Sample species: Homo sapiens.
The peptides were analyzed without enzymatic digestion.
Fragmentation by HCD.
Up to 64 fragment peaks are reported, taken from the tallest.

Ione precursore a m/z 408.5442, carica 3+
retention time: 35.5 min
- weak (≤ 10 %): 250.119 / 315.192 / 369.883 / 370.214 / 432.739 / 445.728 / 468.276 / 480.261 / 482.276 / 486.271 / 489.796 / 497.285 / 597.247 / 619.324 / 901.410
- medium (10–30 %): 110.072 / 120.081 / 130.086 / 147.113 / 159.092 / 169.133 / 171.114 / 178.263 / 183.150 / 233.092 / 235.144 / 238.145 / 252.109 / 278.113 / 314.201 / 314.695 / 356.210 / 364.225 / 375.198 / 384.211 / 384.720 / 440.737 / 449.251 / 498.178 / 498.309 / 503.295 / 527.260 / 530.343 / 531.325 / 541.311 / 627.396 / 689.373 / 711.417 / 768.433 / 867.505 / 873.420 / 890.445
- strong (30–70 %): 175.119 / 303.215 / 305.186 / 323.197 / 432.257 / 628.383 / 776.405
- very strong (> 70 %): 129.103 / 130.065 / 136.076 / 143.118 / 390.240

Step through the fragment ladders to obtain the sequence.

The precursor m/z of 408.5442 at charge 3+ translates to a neutral mass of 1222.611 Da.

y ladder (C-terminus first), start = water + proton (19.018):
y1 147.113: +128.095 = K
y3 375.198: +228.085 = a gap that could be M + P, or N + N
y4 503.295: +128.097 = K
y5 689.373: +186.078 = W
y6 776.405: +87.032 = S
y7 890.445: +114.040 = N
Gap between the last y ion and the whole peptide (MH+): 333.17 = residues left unassigned

What the steps support is (333.17 Da)NSWK(228.085 Da)K; they leave the rest open.

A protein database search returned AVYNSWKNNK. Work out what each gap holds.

333.17: AVY, 333.169 by calculation
228.085: NN, 228.086 by calculation
Total: 1222.609 Da calculated, 1222.611 Da from the precursor.

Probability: 0.99
Peak labels: 129.103 y1-H2O, 130.086 y1-NH3, 136.076 immonium Y, 143.118 a2, 147.113 y1, 159.092 immonium W, 171.114 b2, 375.198 y3, 445.728 y7++, 486.271 y4-NH3, 503.295 y4, 527.260 y8++, 689.373 y5, 776.405 y6, 873.420 y7-NH3, 890.445 y7